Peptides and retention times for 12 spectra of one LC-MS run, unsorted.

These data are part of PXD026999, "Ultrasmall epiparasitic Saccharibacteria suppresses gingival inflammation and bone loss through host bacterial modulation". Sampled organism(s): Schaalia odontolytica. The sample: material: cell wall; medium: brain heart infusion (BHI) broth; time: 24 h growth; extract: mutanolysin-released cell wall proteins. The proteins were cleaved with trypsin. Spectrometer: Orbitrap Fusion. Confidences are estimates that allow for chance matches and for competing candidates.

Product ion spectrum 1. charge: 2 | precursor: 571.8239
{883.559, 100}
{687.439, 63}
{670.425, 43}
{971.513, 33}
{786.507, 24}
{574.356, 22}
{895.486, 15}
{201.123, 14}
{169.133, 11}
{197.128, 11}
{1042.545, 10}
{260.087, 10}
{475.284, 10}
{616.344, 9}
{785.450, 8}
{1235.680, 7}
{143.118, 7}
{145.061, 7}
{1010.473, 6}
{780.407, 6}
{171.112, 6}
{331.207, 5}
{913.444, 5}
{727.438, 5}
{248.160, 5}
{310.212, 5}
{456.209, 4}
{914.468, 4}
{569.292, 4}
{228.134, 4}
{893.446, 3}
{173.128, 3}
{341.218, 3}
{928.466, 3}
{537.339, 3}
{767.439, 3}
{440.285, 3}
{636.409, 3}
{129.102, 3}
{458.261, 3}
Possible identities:
1. SGDPVLVQVTK	99%
Fragment annotation:
y2: 248.160
y4: 475.284
y5: 574.356
y6: 687.439
y7: 786.507
y8: 883.559
b2: 145.061
b3: 260.087
b5: 456.209
b6: 569.292
b9: 895.486
y1-18: 129.102
y4-17: 458.261
internal PV-28: 169.133
internal VT-28: 173.128
internal PV: 197.128
internal VT: 201.123
internal VQ: 228.134
internal PVL: 310.212
internal LVQ: 341.218
internal VLVQ: 440.285
internal PVLVQ: 537.339
internal PVLVQV: 636.409
RT (min): 148.4

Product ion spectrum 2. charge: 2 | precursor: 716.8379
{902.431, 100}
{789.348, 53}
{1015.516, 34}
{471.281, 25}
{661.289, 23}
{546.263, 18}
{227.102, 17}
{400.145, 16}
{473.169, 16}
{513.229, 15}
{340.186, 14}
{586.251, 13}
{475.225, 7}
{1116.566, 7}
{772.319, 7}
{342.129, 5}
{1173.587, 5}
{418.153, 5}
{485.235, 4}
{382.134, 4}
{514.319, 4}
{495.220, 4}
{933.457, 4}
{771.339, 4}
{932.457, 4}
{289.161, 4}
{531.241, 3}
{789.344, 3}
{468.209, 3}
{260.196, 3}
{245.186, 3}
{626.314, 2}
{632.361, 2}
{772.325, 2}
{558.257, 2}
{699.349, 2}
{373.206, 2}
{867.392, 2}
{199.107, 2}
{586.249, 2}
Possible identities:
1. DGSGTIIQDAGEGGR	99%
Fragment annotation:
y3: 289.161
y5: 475.225
y6: 546.263
y7: 661.289
y8: 789.348
y9: 902.431
y10: 1015.516
y11: 1116.566
y12: 1173.587
b5: 418.153
b6: 531.241
y8-18: 771.339
y8-17: 772.325
b5-18: 400.145
b6-18: 513.229
b7-18: 626.314
RT (min): 133.1

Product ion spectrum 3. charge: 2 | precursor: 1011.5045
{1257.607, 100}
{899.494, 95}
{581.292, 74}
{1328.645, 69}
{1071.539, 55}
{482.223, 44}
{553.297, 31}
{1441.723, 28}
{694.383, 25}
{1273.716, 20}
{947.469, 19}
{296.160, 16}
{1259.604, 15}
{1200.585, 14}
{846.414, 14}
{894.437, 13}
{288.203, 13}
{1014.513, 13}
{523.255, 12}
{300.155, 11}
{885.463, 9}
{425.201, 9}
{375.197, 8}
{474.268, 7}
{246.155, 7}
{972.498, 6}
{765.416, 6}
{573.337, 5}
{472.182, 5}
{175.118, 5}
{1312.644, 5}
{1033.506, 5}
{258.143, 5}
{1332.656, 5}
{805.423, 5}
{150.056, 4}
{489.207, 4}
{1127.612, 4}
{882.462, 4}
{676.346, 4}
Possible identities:
1. (-17.03)-QALEGVLAGEGDPTQVVEAR	90%
Fragment annotation:
y1: 175.118
y2: 246.155
y3: 375.197
y4: 474.268
y5: 573.337
y8: 899.494
y9: 1014.513
y10: 1071.539
y11: 1200.585
y12: 1257.607
y13: 1328.645
y14: 1441.723
b3: 296.160
b4: 425.201
b5: 482.223
b6: 581.292
b7: 694.383
b8: 765.416
y8-17: 882.462
y19-17(2+): 947.469
a6: 553.297
internal LEG: 300.155
RT (min): 138.6

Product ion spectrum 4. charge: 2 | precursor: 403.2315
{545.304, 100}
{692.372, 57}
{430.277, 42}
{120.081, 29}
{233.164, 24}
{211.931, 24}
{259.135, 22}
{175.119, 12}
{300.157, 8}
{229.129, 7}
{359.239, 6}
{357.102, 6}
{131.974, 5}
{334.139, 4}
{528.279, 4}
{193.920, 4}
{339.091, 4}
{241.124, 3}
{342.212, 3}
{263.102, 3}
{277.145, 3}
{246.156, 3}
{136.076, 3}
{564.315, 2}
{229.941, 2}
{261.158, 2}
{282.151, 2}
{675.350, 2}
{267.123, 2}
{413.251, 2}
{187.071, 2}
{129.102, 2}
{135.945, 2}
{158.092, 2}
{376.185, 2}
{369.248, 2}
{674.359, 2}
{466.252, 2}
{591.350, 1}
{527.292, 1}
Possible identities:
1. LFDALAR	99%
Fragment annotation:
y1: 175.119
y2: 246.156
y3: 359.239
y4: 430.277
y5: 545.304
y6: 692.372
b2: 261.158
b3: 376.185
y1-17: 158.092
y2-17: 229.129
y3-17: 342.212
y4-17: 413.251
y5-18: 527.292
y5-17: 528.279
y6-18: 674.359
y6-17: 675.350
a2: 233.164
internal DA: 187.071
internal FD: 263.102
internal DAL: 300.157
internal FDA: 334.139
immonium F: 120.081
RT (min): 157.9

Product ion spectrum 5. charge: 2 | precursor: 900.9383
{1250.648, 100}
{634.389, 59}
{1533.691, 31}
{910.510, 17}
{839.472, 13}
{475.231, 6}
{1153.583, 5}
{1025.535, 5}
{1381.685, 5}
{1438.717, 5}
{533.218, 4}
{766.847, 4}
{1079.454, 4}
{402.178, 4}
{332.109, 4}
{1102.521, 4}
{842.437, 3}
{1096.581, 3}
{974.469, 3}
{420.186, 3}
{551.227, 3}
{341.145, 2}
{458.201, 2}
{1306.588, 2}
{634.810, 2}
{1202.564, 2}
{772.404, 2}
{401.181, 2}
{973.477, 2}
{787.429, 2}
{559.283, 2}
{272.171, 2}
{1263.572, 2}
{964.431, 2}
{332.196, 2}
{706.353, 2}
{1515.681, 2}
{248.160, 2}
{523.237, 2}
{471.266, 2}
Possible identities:
1. SGAFGMPGADAPTGLAQPR	99%
Fragment annotation:
y2: 272.171
y4: 471.266
y8: 839.472
y9: 910.510
y10: 1025.535
y11: 1096.581
y12: 1153.583
y13: 1250.648
y14: 1381.685
y15: 1438.717
b5: 420.186
b6: 551.227
b5-18: 402.178
b6-18: 533.218
internal PGAD: 341.145
RT (min): 152.8

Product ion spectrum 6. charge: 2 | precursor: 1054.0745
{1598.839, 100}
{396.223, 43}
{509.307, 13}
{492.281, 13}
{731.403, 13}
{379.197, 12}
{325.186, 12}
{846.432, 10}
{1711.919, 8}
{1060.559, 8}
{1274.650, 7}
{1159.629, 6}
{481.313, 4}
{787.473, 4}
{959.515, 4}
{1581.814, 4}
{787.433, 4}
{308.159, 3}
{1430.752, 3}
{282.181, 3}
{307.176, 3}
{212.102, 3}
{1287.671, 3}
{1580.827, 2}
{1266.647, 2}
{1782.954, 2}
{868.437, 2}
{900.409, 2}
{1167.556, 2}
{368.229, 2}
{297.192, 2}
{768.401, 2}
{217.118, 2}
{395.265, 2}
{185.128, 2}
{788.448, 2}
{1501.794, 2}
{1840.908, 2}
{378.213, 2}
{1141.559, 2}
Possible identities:
1. NPIAIPAGVDVTIDGQNVSVK	99%
Fragment annotation:
y7: 731.403
y8: 846.432
y9: 959.515
y10: 1060.559
y11: 1159.629
y12: 1274.650
y14: 1430.752
y15: 1501.794
y16: 1598.839
y17: 1711.919
y18: 1782.954
b2: 212.102
b3: 325.186
b4: 396.223
b5: 509.307
y16-18: 1580.827
y16-17: 1581.814
b3-18: 307.176
b3-17: 308.159
b4-18: 378.213
b4-17: 379.197
b5-17: 492.281
a3: 297.192
a4: 368.229
a5: 481.313
internal IA: 185.128
internal PIA: 282.181
internal PIAI: 395.265
RT (min): 154.8

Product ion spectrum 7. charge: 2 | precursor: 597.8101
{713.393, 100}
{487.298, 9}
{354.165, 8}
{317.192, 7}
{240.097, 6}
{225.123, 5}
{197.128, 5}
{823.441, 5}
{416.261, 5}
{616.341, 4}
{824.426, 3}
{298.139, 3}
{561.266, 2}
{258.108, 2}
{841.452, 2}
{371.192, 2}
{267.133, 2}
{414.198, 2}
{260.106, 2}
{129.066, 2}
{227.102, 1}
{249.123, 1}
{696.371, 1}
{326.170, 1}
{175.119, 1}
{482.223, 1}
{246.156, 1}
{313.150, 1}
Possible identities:
1. (-17.03)-QLEQPEAVAAR	99%
Fragment annotation:
y1: 175.119
y2: 246.156
y3: 317.192
y4: 416.261
y5: 487.298
y6: 616.341
y7: 713.393
y8: 841.452
b2: 225.123
b3: 354.165
b4: 482.223
y7-17: 696.371
y8-18: 823.441
y8-17: 824.426
b5-18: 561.266
a2: 197.128
a3: 326.170
internal PE: 227.102
internal EQ-18: 240.097
internal EQ: 258.108
internal PEA: 298.139
internal LEQ: 371.192
RT (min): 88.2

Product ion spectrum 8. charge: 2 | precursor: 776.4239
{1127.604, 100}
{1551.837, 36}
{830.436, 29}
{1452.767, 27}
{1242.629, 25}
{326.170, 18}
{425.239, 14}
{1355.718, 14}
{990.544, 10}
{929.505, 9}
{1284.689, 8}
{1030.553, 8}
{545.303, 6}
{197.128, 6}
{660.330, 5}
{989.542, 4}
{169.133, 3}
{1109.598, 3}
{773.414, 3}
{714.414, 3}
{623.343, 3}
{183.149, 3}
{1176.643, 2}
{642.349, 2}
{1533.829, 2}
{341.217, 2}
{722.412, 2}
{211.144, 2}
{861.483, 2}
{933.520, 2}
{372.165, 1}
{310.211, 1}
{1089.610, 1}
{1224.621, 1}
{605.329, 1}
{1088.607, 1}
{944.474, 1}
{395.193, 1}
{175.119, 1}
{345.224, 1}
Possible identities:
1. VPLDPTVGIDAEVAR	99%
Fragment annotation:
y1: 175.119
y3: 345.224
y5: 545.303
y6: 660.330
y7: 773.414
y8: 830.436
y9: 929.505
y10: 1030.553
y11: 1127.604
y12: 1242.629
y13: 1355.718
y14: 1452.767
b2: 197.128
b3: 310.211
b4: 425.239
b6: 623.343
b7: 722.412
y11-18: 1109.598
y12-18: 1224.621
b6-18: 605.329
a2: 169.133
parent: 1551.837
internal PL-28: 183.149
internal PL: 211.144
internal PLD: 326.170
RT (min): 154.6

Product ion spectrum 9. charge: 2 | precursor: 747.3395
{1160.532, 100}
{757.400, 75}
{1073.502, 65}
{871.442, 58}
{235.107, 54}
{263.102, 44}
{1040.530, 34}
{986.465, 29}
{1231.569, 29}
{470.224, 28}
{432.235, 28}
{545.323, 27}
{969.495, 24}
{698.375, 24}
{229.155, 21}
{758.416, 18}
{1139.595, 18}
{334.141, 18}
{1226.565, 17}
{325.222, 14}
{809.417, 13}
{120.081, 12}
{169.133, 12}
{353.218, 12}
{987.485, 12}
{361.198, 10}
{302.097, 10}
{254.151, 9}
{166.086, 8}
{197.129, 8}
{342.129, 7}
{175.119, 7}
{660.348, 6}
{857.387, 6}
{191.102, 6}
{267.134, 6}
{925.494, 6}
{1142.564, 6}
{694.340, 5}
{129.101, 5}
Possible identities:
1. DFASSDNPDIAWR	99%
Fragment annotation:
y1: 175.119
y2: 361.198
y3: 432.235
y4: 545.323
y5: 660.348
y6: 757.400
y7: 871.442
y8: 986.465
y9: 1073.502
y10: 1160.532
y11: 1231.569
b2: 263.102
b3: 334.141
a2: 235.107
immonium F: 120.081
RT (min): 152.5

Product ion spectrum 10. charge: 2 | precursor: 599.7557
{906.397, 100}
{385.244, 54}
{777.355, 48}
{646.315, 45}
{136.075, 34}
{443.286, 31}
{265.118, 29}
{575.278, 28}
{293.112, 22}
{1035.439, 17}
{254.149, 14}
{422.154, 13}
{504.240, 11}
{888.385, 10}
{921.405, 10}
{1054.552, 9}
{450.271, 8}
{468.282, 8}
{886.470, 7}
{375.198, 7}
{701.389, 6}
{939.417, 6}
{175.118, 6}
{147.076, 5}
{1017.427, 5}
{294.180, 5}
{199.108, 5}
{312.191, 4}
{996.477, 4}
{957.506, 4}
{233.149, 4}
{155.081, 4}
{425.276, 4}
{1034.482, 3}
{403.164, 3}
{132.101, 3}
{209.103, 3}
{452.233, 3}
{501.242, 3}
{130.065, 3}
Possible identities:
1. YEEMAAEAER	99%
Fragment annotation:
y1: 175.118
y3: 375.198
y4: 504.240
y5: 575.278
y6: 646.315
y7: 777.355
y8: 906.397
y9: 1035.439
b2: 293.112
b3: 422.154
y8-18: 888.385
y9-18: 1017.427
a2: 265.118
internal EMAA: 403.164
immonium Y: 136.075
RT (min): 137.7

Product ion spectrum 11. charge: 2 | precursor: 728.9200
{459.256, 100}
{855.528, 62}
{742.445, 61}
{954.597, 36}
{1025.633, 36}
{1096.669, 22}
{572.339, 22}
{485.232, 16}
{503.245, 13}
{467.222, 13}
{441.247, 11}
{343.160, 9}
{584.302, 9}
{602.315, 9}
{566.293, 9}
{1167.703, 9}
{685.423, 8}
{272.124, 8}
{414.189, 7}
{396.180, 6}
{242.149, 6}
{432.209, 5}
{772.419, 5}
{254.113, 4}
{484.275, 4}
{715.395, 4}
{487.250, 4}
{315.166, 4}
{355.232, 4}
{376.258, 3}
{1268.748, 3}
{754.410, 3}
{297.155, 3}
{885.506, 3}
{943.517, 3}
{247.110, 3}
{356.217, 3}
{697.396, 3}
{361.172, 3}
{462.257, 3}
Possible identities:
1. STTAAAVIGLLPGTGK	99%
Fragment annotation:
y5: 459.256
y6: 572.339
y7: 685.423
y8: 742.445
y9: 855.528
y10: 954.597
y11: 1025.633
y12: 1096.669
y13: 1167.703
y14: 1268.748
b4: 361.172
b5: 432.209
b6: 503.245
b7: 602.315
b8: 715.395
b9: 772.419
b10: 885.506
y5-18: 441.247
b3-18: 272.124
b4-18: 343.160
b6-18: 485.232
b7-18: 584.302
b9-18: 754.410
internal AAV: 242.149
internal TAAA: 315.166
internal AAVI: 355.232
RT (min): 159.1

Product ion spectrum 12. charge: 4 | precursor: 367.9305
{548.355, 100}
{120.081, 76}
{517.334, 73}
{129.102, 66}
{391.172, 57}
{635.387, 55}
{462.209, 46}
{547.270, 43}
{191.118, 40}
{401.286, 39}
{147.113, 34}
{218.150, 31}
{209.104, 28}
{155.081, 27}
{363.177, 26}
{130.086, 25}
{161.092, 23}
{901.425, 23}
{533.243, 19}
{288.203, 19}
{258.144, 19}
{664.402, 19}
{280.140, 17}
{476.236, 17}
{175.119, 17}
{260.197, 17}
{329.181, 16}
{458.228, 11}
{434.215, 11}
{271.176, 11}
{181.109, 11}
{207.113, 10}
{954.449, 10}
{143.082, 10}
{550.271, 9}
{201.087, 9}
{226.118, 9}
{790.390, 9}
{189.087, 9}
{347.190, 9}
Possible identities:
1. EAAHAAQDKAEEAK	99%
Fragment annotation:
y1: 147.113
y2: 218.150
y3: 347.190
y4: 476.236
y5: 547.270
y7: 790.390
b2: 201.087
y1-18: 129.102
y1-17: 130.086
y3-18: 329.181
y4-18: 458.228
y8-17: 901.425
b4-18: 391.172
b5-18: 462.209
b6-18: 533.243
internal AAH: 280.140
RT (min): 157.4